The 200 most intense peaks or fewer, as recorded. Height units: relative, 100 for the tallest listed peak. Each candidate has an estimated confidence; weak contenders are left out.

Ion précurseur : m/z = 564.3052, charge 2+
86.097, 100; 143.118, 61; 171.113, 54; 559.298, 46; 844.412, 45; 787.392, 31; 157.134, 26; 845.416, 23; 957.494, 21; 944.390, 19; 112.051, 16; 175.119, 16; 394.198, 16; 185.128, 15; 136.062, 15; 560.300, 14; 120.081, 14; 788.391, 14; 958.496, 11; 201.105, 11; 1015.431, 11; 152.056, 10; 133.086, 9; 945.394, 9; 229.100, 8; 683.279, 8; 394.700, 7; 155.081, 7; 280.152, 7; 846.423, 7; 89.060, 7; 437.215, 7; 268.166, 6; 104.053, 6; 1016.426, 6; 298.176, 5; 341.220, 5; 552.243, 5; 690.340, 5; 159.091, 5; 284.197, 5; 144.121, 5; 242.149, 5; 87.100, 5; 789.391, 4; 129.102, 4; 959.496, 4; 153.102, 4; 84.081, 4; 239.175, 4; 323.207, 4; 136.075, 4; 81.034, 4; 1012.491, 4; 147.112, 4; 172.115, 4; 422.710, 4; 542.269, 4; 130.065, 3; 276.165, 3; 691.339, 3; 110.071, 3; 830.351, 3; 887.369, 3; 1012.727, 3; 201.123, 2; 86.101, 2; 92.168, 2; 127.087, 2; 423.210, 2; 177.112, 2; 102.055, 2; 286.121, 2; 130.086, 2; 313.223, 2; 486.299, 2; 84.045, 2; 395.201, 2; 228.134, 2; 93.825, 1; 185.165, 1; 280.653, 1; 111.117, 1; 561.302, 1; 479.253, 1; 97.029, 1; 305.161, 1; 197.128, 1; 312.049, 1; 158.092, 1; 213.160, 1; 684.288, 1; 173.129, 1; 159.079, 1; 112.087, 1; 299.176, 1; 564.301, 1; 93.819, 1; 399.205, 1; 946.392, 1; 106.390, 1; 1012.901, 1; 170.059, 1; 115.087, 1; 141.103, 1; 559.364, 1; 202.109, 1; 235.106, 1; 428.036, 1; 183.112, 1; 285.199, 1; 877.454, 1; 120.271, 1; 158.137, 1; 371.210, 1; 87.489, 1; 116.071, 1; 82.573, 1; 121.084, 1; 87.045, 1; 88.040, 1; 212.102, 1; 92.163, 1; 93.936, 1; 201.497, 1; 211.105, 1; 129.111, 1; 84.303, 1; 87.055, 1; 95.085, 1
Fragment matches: 175.119: y1 +R, 276.165: y2 +T, 559.298: y4 +PW, 690.340: y5 +M, 787.392: y6 +P, 394.198: y6 2+, 844.412: y7 +G, 422.710: y7 2+, 957.494: y8 +L, 479.253: y8 2+, 171.113: b2 +AV, 284.197: b3 +L, 341.220: b4 +G, 158.092: y1-NH3, 542.269: y4-NH3, 153.102: b2-H2O, 323.207: b4-H2O, 143.118: a2, 313.223: a4, 564.301: parent 2+, 127.087: internal GP-CO, 155.081: internal GP, 185.165: internal VL-CO, 201.105: internal PM-CO, 213.160: internal VL, 229.100: internal PM, 268.166: internal LGP, 286.121: internal GPM, 399.205: internal LGPM, 86.097: immonium L/I, 104.053: immonium M, 112.087: immonium R-NH3, 159.091: immonium W, 144.121: a2 13C, 172.115: b2 13C, 202.109: internal PM-CO 13C, 285.199: b3 13C, 394.700: y6 2+ 13C, 395.201: y6 2+ 13C2, 423.210: y7 2+ 13C, 560.300: y4 13C, 561.302: y4 13C2, 691.339: y5 13C, 788.391: y6 13C, 789.391: y6 13C2, 845.416: y7 13C, 846.423: y7 13C2, 958.496: y8 13C, 959.496: y8 13C2
Candidates:
- AVLGPMPWTR	high
Mods: none | Molecular formula: C52H82N14O12S | Calculated monoisotopic mass: 1126.5957 Da | Mass error: +0.1 ppm | Explained intensity: 66% | Bond coverage: 7 of 9 | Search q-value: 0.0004 | From protein: 4-hydroxy-2-oxoglutarate aldolase/2-dehydro-3-deoxyphosphogluconate aldolase (CCNA_01562, A0A0H3C6Y5) | Location: 152-161 | Taxon: Caulobacter vibrioides | Precursor neutral mass: 1126.596 Da | Stretches of unproven order: A1-V2, P7-W8
Probable co-eluting peptide: IAGGFMDFDR, charge 2, m/z 564.76; its peaks: 185.128: b2, 242.149: b3, 437.215: y3, 552.243: y4, 683.279: y5, 830.351: y6, 887.369: y7, 944.390: y8, 1015.431: y9

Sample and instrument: Source organism: Caulobacter vibrioides NA1000. The sample: strain: NA1000; material: cells; genotype: wild type; time: exponential phase; medium: PYE; extract: SCX fraction, IMAC phosphopeptide enrichment. The enzyme used for digestion was trypsin. Mass spectrometer Q Exactive, fragmentation HCD.